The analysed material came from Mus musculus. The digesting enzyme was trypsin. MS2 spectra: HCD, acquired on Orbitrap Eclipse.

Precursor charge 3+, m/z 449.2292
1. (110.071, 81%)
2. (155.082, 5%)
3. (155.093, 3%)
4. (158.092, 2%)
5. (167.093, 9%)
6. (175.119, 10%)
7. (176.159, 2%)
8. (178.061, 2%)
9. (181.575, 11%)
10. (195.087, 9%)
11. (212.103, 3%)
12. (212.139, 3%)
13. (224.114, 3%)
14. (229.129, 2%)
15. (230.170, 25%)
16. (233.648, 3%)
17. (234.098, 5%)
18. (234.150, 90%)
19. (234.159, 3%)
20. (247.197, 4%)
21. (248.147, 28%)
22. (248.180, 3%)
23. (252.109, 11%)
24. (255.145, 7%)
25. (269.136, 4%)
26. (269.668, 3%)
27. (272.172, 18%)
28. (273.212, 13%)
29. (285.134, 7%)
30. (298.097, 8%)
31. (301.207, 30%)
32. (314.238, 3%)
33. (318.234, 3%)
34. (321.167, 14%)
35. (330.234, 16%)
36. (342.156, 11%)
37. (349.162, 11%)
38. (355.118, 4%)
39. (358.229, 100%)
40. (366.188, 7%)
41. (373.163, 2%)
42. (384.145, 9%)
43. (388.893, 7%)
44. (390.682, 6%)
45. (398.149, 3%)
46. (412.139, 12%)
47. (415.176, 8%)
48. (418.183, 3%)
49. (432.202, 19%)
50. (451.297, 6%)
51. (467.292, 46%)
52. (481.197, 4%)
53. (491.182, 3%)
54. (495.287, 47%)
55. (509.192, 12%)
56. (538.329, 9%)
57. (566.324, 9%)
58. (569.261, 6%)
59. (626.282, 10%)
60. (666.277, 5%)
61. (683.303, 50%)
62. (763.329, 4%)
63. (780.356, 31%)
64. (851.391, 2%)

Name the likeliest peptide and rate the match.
{"(tmt)-AGHAPGGHC(cam)PR": "99%"}

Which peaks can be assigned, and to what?
175.119 y(1), 272.172 y(2), 432.202 y(3), 569.261 y(4), 285.134 y(4)^2, 626.282 y(5), 683.303 y(6), 342.156 y(6)^2, 780.356 y(7), 390.682 y(7)^2, 851.391 y(8), 349.162 y(10)^3, 301.207 b(1), 358.229 b(2), 495.287 b(3), 248.147 b(3)^2, 566.324 b(4), 158.092 y(1)-17, 255.145 y(2)-17, 415.176 y(3)-17, 666.277 y(6)-17, 763.329 y(7)-17, 273.212 a(1), 330.234 a(2), 467.292 a(3), 538.329 a(4), 155.082 int(PG), 167.093 int(GH-28), 195.087 int(GH), 212.103 int(PGG), 252.109 int(GGH), 298.097 int(HC(cam)), 355.118 int(GHC(cam)), 412.139 int(GGHC(cam)), 509.192 int(PGGHC(cam)), 110.071 immonium H, 230.170 tag ion